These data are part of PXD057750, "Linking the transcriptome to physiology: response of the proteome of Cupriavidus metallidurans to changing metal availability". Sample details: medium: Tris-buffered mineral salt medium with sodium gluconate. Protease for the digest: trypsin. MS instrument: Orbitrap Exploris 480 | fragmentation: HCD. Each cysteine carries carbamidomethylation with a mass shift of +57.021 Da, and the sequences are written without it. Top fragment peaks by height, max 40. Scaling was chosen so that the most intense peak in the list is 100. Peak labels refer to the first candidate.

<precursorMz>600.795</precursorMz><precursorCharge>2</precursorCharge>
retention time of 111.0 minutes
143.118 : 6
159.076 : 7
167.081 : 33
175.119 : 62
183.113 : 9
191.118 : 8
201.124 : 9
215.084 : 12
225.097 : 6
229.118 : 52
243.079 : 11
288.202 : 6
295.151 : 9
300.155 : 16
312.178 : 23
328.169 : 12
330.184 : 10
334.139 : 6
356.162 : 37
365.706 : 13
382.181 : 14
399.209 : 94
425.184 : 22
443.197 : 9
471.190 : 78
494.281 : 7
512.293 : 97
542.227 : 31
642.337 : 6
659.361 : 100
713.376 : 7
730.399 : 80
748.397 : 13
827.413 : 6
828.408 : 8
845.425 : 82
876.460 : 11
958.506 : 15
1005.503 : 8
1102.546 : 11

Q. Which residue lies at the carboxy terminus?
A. R, arginine.

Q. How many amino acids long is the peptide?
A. Length: 10 residues.

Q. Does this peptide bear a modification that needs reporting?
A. Yes, the peptide carries cyclisation to pyroglutamate on the N-terminus.

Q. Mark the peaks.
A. {"175.119": "y1", "312.178": "y2", "399.209": "y3", "512.293": "y4", "659.361": "y5", "330.184": "y5++", "730.399": "y6", "365.706": "y6++", "845.425": "y7", "958.506": "y8", "243.079": "b2", "356.162": "b3", "471.190": "b4", "542.227": "b5", "295.151": "y2-NH3", "382.181": "y3-NH3", "494.281": "y4-H2O", "642.337": "y5-NH3", "713.376": "y6-NH3", "827.413": "y7-H2O", "215.084": "a2", "328.169": "a3", "443.197": "a4", "183.113": "int(LS-H2O)", "201.124": "int(LS)", "225.097": "int(SH)", "229.118": "int(LD)", "300.155": "int(LDA)", "334.139": "int(DAF)"}

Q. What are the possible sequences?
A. (pyro)-QMLDAFLSHR
Match confidence: very strong
Competing matches: none close

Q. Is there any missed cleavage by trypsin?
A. No missed sites.